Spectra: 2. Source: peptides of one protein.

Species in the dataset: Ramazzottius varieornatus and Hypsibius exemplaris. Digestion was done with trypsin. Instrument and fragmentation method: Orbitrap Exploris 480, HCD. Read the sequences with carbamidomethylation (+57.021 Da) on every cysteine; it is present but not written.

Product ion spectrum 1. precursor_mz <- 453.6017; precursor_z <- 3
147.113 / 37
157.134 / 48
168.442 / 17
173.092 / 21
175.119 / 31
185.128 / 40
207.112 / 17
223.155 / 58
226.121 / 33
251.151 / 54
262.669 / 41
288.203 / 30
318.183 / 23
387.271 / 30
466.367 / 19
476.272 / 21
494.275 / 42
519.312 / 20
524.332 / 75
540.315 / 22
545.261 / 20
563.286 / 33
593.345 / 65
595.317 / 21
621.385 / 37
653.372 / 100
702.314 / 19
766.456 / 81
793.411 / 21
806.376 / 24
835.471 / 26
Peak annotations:
m/z 653.372: y5
m/z 766.456: y6
m/z 524.332: y4
m/z 593.345: b6
m/z 223.155: a2
m/z 251.151: b2
m/z 157.134: internal LA-CO
m/z 494.275: b5
m/z 262.669: y4^2
m/z 185.128: internal LA
m/z 175.119: y1
m/z 288.203: y2
m/z 387.271: y3
m/z 835.471: b8
m/z 318.183: y5-H2O^2
m/z 173.092: internal AT
m/z 519.312: y9^2
Best match: HLATAVIEHVLR
Assignment confidence: almost certain, 99%

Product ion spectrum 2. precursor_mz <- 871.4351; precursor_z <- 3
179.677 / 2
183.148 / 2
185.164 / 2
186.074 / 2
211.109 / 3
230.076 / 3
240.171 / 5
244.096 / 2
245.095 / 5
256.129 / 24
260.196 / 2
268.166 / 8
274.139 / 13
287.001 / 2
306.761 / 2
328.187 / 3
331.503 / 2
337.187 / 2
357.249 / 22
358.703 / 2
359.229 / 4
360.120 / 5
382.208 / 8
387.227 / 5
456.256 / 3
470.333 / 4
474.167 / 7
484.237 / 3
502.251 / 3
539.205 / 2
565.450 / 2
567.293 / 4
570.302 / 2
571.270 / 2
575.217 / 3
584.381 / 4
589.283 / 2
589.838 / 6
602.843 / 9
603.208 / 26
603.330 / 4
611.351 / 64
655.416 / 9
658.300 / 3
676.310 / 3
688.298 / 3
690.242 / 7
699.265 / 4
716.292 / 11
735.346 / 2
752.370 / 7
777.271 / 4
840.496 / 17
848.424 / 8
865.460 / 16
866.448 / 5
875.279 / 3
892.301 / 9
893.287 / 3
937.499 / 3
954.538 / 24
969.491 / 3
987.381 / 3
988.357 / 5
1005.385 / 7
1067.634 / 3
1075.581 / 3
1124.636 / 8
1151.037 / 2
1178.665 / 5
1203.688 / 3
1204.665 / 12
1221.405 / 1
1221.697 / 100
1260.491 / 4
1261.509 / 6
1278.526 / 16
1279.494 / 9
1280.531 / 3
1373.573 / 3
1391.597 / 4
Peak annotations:
m/z 1221.697: y12
m/z 611.351: y12^2
m/z 603.208: internal PM[+15.9949]DNE
m/z 954.538: y9
m/z 256.129: b3-H2O
m/z 357.249: y3
m/z 840.496: y8
m/z 1278.526: b12
m/z 274.139: b3
m/z 1204.665: y12-NH3
m/z 716.292: internal PM[+15.9949]DNEI
m/z 655.416: y6
m/z 602.843: y12-NH3^2
m/z 1124.636: y11
m/z 268.166: internal IPG
m/z 382.208: internal PGIN
m/z 474.167: internal PM[+15.9949]DN
m/z 1261.509: b12-NH3
m/z 360.120: internal PM[+15.9949]D
m/z 387.227: b4
m/z 245.095: internal PM[+15.9949]
m/z 584.381: y5
m/z 470.333: y4
m/z 1260.491: b12-H2O
m/z 567.293: internal PGINGQ
m/z 1391.597: b13
m/z 359.229: a4
m/z 502.251: b5
m/z 484.237: b5-H2O
m/z 658.300: b7-H2O
m/z 676.310: b7
m/z 937.499: y9-NH3
m/z 1373.573: b13-H2O
m/z 1067.634: y10
m/z 328.187: internal VID
m/z 230.076: internal DN
m/z 589.283: b6
m/z 571.270: b6-H2O
m/z 260.196: y2
Best match: SSVIDSSPM[+15.9949]DNEIPGINGQANLPLK
Assignment confidence: almost certain, 99%

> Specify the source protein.
Uncharacterized protein (RvY_16530-1, A0A1D1W563, Ramazzottius varieornatus).

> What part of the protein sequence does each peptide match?
SSVIDSSPMDNEIPGINGQANLPLK (40-64), HLATAVIEHVLR (309-320).

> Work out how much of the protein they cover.
37 out of 747 residues (5%).